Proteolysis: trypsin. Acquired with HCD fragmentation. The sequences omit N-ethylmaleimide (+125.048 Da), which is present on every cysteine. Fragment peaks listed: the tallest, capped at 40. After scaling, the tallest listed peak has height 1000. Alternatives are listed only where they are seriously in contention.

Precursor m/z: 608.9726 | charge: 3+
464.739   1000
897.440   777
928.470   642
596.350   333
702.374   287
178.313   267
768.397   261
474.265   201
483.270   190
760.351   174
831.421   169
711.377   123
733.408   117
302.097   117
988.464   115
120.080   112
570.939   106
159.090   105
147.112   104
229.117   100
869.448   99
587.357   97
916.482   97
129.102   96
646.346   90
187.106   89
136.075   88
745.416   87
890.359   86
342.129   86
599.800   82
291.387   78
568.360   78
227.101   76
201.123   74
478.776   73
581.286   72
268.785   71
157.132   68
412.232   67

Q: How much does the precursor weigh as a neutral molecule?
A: The calculation (m/z − 1.00728) × 3 returns 1823.896 Da.

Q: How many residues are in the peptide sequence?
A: Number of residues: 17.

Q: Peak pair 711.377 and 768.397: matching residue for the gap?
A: gap=57.020; residue=glycine (G); residue mass=57.021

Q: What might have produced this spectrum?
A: RPASAIDGEPEDLGLER
Certainty: near certain

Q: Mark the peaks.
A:
* 201.123 = internal ID-CO
* 227.101 = internal EP
* 229.117 = internal ID
* 302.097 = internal DGE
* 342.129 = internal PED
* 412.232 = b4
* 464.739 = y8²⁺
* 474.265 = y4
* 483.270 = b5
* 596.350 = b6
* 702.374 = y6
* 711.377 = b7
* 768.397 = b8
* 831.421 = y7
* 869.448 = a9
* 897.440 = b9
* 928.470 = y8

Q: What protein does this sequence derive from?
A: Protein transport protein sec16 (FGENESH: predicted gene_6.397, A0A0K3CCZ0, Rhodotorula toruloides), residues 1266 to 1282; the same sequence is also encoded elsewhere (other genes: 1).

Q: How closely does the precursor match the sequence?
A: Computed m/z 608.9744, giving -2.9 ppm error.

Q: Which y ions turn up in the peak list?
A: y4, y6, y7 and y8.

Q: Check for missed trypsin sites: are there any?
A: Missed sites: 0.